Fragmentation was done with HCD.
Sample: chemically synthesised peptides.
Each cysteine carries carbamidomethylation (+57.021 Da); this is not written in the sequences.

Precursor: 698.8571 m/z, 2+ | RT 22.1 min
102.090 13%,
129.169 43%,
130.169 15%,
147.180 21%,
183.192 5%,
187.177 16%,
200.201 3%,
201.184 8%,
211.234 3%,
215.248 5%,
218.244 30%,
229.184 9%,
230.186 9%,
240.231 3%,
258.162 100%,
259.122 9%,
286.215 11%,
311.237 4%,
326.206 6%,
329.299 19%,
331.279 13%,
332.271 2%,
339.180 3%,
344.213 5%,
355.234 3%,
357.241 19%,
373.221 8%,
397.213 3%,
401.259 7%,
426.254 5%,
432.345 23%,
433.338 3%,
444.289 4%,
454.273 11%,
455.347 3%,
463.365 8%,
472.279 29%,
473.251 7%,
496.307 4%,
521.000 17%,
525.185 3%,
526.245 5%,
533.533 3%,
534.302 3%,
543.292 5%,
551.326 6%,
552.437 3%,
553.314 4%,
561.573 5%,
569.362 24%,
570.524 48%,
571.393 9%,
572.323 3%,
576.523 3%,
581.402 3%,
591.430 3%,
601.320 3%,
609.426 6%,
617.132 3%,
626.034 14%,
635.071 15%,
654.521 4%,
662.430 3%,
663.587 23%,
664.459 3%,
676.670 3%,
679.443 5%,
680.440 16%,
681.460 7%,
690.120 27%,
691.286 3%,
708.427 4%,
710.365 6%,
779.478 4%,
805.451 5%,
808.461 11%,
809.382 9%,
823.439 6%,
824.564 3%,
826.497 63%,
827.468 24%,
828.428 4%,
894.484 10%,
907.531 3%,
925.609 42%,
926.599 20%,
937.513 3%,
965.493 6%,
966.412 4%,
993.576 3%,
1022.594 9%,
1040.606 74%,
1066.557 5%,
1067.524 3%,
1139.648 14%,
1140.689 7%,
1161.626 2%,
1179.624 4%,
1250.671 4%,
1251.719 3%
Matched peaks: 551.326 y(5)-H2O
Interpretation: AGEVDVEQHTLAK
Posterior probability: 60%
Alternative assignments: none of these [40%]
Precursor neutral mass: 1395.700 Da